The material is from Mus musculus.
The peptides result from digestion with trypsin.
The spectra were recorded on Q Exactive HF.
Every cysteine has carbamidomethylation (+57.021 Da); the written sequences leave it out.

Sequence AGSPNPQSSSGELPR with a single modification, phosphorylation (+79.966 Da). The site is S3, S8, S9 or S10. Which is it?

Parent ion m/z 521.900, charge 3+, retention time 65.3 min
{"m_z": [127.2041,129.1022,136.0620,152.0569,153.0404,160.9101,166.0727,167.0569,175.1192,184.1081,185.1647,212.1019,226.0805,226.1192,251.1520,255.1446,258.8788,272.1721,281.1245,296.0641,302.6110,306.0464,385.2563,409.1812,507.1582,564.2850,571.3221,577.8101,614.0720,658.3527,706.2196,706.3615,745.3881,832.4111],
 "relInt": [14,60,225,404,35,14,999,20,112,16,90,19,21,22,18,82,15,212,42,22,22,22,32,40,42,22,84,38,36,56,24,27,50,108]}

The answer is S3, corresponding to AGS[+79.9663]PNPQSSSGELPR. Fits S3, not S8: b3 at 296.0641, b5 at 507.1582 and y8 at 832.4111. When tested against b5 at 507.1582, y7 at 745.3881 and y8 at 832.4111, the placement at S3 holds and the placement at S9 does not. Placement on S3 fits y6 at 658.3527, y7 at 745.3881 and y8 at 832.4111; placement on S10 does not.

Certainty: firm
Matched peaks:
175.1192: y1
255.1446: y2-NH3
272.1721: y2
296.0641: b3
385.2563: y3
409.1812: b5-H3PO4
507.1582: b5
571.3221: y5
658.3527: y6
745.3881: y7
832.4111: y8